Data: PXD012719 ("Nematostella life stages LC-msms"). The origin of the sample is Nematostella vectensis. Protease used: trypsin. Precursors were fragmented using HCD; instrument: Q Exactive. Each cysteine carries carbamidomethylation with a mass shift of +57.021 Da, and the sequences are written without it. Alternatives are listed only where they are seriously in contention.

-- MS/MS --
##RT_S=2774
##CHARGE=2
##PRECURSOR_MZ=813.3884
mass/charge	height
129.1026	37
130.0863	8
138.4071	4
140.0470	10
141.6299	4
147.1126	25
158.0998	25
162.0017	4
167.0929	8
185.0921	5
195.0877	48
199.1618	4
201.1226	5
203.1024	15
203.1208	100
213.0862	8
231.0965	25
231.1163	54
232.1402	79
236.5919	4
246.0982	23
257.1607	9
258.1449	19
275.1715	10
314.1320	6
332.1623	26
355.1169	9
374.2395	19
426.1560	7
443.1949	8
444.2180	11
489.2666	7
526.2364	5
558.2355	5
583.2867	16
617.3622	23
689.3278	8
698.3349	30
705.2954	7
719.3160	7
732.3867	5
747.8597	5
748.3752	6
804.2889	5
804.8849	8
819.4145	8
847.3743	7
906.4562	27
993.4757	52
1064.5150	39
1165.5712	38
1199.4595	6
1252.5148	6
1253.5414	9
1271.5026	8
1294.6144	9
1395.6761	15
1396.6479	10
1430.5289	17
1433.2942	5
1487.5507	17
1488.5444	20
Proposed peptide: MVTETASSSDKDVQK - very high, 99%
Molecular formula: C65H112N18O28S | Calculated mass: 1624.7614 Da | Precursor mass error: +0.5 ppm | Intensity explained: 63% | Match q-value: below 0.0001 | Neutral mass: 1624.762 Da
Explained peaks: {"129.1026": "y1-H2O", "130.0863": "y1-NH3", "147.1126": "y1", "201.1226": "int VT", "203.1024": "int TE-CO", "203.1208": "a2", "213.0862": "int TE-H2O", "231.0965": "int TE", "231.1163": "b2", "257.1607": "y2-H2O", "258.1449": "y2-NH3", "275.1715": "y2", "332.1623": "b3", "374.2395": "y3", "443.1949": "b4-H2O", "489.2666": "y4", "583.2867": "y11 2+", "617.3622": "y5", "689.3278": "y13-H2O 2+", "698.3349": "y13 2+", "732.3867": "y6", "747.8597": "y14 2+", "804.8849": "parent-NH3 2+", "819.4145": "y7", "906.4562": "y8", "993.4757": "y9", "1064.5150": "y10", "1165.5712": "y11", "1252.5148": "b12", "1294.6144": "y12", "1395.6761": "y13"}